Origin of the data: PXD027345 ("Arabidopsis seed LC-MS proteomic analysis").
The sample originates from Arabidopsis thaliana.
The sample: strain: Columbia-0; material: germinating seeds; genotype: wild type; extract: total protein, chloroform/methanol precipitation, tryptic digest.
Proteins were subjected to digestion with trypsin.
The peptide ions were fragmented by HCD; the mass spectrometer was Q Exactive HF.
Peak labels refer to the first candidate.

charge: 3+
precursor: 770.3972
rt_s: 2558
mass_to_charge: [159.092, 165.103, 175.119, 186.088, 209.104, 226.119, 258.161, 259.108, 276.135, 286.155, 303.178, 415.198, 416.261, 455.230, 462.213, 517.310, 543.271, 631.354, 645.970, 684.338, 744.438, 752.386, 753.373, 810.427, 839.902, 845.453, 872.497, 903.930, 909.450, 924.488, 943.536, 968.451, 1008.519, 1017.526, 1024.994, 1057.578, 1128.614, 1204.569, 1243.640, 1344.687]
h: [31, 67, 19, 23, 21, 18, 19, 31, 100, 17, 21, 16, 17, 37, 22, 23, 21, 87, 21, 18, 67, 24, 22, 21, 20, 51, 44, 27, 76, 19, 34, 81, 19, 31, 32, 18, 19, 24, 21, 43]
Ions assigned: {"159.092": "imm W", "175.119": "y1", "186.088": "internal AN", "258.161": "internal WV-CO", "259.108": "b2-NH3", "276.135": "b2", "286.155": "internal WV", "303.178": "y3", "415.198": "internal WVE", "416.261": "y4", "462.213": "b3", "517.310": "y5", "543.271": "b4-H2O", "631.354": "y6", "744.438": "y7", "810.427": "y15++", "872.497": "y8", "924.488": "y17++", "943.536": "y9", "1008.519": "y18-H2O++", "1017.526": "y18++", "1057.578": "y10", "1128.614": "y11", "1243.640": "y12", "1344.687": "y13"}
First choice: FQWVEFKTN[Deamidated]ANAQINTLAGR
Match confidence: 0.99
PTMs: deamidation on N9
Theoretical neutral mass: 2308.1600 Da
Explained intensity: 59%
Cleavages seen: 15 of 19
Precursor neutral mass: 2308.170 Da
Order taken from the database: F1-Q2, V4-E5, F6-K7, A18-G19